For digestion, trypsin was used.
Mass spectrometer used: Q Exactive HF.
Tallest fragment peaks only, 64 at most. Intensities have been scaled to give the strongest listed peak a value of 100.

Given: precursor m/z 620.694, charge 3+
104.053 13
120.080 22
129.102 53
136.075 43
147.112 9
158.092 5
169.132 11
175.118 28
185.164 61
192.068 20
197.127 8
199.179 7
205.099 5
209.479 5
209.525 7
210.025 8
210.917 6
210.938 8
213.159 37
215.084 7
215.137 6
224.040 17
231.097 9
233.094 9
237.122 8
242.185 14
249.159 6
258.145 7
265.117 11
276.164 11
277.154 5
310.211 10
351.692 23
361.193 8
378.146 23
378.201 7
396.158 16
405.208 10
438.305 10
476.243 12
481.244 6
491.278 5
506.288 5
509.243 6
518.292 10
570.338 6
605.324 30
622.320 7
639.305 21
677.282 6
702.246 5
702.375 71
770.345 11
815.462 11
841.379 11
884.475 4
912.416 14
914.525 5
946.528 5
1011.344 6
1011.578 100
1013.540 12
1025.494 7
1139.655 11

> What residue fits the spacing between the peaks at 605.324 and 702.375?
A difference of 97.051 is observed; it matches proline (P), residue mass 97.053.

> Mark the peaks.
{"104.053": "immonium M", "136.075": "immonium Y", "158.092": "y1-NH3", "169.132": "PV-CO internal", "175.118": "y1", "185.164": "a2", "197.127": "PV internal", "205.099": "MT-CO internal", "213.159": "b2", "215.084": "MT-H2O internal", "215.137": "LT internal", "231.097": "TE internal", "233.094": "MT internal", "237.122": "TY-CO internal", "242.185": "LK internal", "249.159": "YL-CO internal", "265.117": "TY internal", "277.154": "YL internal", "310.211": "PVL internal", "351.692": "y6²⁺", "378.146": "MTY-H2O internal", "378.201": "TYL internal", "396.158": "MTY internal", "405.208": "y3", "438.305": "LKPV internal", "506.288": "y9²⁺", "509.243": "LMTY internal", "518.292": "y4", "570.338": "y10²⁺", "605.324": "y5", "702.375": "y6", "815.462": "y7", "914.525": "y8", "946.528": "b8", "1011.578": "y9"}

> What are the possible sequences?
{"VLMTYLKPVLPSLTER": "confident, 99%"}

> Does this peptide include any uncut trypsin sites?
Missed sites: 0.

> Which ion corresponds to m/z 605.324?
The peak at m/z 605.324 comes from y5, that is, the last 5 residues (SLTER), charge 1+.

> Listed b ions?
b2 and b8.